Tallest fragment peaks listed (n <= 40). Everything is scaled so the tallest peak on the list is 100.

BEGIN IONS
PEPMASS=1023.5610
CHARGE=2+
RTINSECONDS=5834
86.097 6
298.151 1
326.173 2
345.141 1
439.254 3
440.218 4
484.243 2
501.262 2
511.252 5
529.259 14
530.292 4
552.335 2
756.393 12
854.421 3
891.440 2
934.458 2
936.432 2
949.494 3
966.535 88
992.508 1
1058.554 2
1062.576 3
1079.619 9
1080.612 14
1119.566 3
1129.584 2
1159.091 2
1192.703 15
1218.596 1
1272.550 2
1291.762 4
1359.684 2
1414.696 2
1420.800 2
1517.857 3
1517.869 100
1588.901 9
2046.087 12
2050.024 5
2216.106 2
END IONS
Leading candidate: DAGTLAPEVLLPIPEAGGVAR, probability 0.90
Modified residues: none; Monoisotopic mass: 2045.1157 Da; Bond coverage: 9 of 20; Order taken from the database: D1-T4, P12-I13, P14-R21
Matched peaks: 756.393 y8 | 966.535 y10 | 1079.619 y11 | 1192.703 y12 | 1291.762 y13 | 1420.800 y14 | 1517.869 y15 | 1588.901 y16 | 345.141 b4 | 529.259 b6 | 854.421 b9 | 440.218 b5-H2O | 511.252 b6-H2O | 949.494 b10-H2O | 1062.576 b11-H2O | 501.262 a6 | 439.254 int(PEVL) | 552.335 int(PEVLL) | 86.097 Imm-L/I

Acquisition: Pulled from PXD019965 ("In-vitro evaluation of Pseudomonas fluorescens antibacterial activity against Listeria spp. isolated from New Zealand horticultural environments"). In terms of species, the sample is from Pseudomonas fluorescens. The sample: material: cells; medium: BHI broth; time: 24 h growth; extract: whole-cell lysate, tryptic digest. Protein cleavage by trypsin. Measured on TripleTOF 6600.